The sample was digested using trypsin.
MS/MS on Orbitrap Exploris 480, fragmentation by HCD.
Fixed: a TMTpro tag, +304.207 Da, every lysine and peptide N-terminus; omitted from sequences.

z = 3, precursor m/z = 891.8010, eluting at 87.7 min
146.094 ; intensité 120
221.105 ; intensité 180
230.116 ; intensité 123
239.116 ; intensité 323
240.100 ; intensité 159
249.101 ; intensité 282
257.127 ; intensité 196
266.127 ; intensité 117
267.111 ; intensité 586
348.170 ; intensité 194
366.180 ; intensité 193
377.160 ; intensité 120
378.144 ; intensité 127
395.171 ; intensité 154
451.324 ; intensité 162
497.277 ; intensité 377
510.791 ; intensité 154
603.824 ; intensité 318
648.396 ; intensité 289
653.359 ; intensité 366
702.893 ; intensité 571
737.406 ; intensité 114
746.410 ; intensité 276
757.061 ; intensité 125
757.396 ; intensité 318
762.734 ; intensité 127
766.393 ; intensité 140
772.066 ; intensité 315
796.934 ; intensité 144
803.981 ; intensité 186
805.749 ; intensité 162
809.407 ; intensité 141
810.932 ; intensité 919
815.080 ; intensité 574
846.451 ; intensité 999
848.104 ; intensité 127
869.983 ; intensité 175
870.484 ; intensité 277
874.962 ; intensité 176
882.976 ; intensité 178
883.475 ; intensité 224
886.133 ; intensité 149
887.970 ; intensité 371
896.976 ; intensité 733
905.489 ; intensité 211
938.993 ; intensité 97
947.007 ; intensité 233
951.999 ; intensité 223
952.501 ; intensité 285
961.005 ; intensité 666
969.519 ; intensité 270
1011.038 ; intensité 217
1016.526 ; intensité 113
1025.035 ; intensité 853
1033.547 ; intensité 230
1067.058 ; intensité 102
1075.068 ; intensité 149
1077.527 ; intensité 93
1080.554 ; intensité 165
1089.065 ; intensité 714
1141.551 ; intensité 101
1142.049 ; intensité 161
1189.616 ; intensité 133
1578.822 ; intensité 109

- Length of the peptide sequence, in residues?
  Its length is 21 residues.

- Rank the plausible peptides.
  TIETRDGEVVSEATQQQHEVL (confidence 99%)

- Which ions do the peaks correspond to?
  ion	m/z
y4	497.277
b3	648.396
b6++	510.791
b8++	603.824
b9++	653.359
b10++	702.893
b11++	746.410
b12++	810.932
b13++	846.451
b14++	896.976
b15++	961.005
b16++	1025.035
b17++	1089.065
b8-NH3	1189.616
b11-H2O++	737.406
b14-H2O++	887.970
b15-H2O++	951.999
b16-NH3++	1016.526
b17-NH3++	1080.554
precursor-NH3+++	886.133
int TQ	230.116
int HE-CO	239.116
int HE-H2O	249.101
int QQ	257.127
int QH	266.127
int HE	267.111
int HEV-H2O	348.170
int HEV	366.180
int QHE-H2O	377.160
int QHE	395.171
b15-H2O++ M+1	952.501

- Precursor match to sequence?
  Compared with the calculated m/z (891.7932), the error amounts to +8.7 ppm.

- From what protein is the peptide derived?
  Desmin (Des, P31001), residues 449 to 469.

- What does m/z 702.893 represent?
  Peak m/z 702.893 -> b10++: the first 10 residues (TIETRDGEVV), charge 2+.

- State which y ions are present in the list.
  y4.